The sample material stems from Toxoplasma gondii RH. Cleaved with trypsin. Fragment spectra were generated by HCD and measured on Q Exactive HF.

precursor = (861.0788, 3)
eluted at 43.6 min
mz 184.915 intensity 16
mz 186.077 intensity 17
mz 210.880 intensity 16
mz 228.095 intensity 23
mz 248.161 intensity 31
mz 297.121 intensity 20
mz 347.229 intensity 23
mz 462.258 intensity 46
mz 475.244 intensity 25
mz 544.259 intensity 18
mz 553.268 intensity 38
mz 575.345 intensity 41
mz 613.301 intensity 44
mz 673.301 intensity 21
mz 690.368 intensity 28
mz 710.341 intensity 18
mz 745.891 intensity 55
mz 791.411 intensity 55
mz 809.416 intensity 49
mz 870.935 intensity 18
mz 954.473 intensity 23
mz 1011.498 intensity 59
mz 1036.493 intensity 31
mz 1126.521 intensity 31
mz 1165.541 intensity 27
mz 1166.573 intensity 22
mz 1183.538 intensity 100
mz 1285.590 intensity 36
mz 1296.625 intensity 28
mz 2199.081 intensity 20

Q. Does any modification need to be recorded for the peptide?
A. Yes. Reportable: carbamidomethylation on C11.

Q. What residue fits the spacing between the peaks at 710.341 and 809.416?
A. Observed 99.075, residue mass 99.068, matched to valine (V).

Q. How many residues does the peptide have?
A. Length: 24 residues.

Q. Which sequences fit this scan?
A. VPEWTPVTGSC[+57.0215]ALGDGYTDIDVTK
Match probability: 99%

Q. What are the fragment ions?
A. 1183.538 y11; 1011.498 y9; 791.411 y7; 809.416 b7; 462.258 y4; 613.301 b5; 575.345 y5; 1285.590 b12; 1126.521 y10; 248.161 y2; 1036.493 b10-H2O; 1296.625 y12; 690.368 y6; 1165.541 y11-H2O; 954.473 y8; 347.229 y3; 710.341 b6

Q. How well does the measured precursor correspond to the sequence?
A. The theoretical value, m/z 861.0757, yields a relative error of +3.6 ppm.

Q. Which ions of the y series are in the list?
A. y2, y3, y4, y5, y6, y7, y8, y9, y10, y11 and y12.

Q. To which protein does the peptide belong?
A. Rhoptry neck protein 4 (RON4, B6KJ32), residues 519 to 542; the same sequence is also encoded elsewhere (other genes: 1).